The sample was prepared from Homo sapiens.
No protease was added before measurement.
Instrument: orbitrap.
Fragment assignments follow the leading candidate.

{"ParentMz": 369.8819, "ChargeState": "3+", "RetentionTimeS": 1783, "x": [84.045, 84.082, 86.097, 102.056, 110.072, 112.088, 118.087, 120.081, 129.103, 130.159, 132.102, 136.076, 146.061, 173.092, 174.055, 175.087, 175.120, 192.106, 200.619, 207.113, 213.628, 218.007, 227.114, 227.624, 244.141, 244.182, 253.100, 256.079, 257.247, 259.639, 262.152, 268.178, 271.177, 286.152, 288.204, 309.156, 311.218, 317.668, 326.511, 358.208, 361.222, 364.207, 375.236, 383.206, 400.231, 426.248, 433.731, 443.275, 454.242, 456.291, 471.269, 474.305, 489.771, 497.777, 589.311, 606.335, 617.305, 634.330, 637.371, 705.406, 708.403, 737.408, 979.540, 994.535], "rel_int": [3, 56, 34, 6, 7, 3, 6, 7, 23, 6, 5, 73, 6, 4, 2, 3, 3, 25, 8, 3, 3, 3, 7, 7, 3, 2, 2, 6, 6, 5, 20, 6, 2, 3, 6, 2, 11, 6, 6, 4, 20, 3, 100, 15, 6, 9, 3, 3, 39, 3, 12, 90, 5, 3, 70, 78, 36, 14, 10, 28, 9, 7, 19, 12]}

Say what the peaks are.
y1 +L 132.102; y2 +R 288.204; y3 +S 375.236; y4 +V 474.305; y5 +Y 637.371; y6 +A 708.403; y8 +RD 979.540; b3 +KRD 400.231; b3(2+) 200.619; b4 +A 471.269; b5 +Y 634.330; b5(2+) 317.668; y2-NH3 271.177; y3-NH3 358.208; y4-H2O 456.291; b2-NH3 268.178; b3-NH3 383.206; b3-NH3(2+) 192.106; b4-NH3 454.242; b4-NH3(2+) 227.624; b5-NH3 617.305; b5-NH3(2+) 309.156; a4 443.275; a5 606.335; precursor-NH3(3+) 364.207; internal SR 244.141; K-NH3 immonium 84.082; L/I immonium 86.097; R-NH3 immonium 112.088; Y immonium 136.076

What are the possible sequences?
KRDAYVSRL (0.99)

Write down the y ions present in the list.
y1, y2, y3, y4, y5, y6 and y8.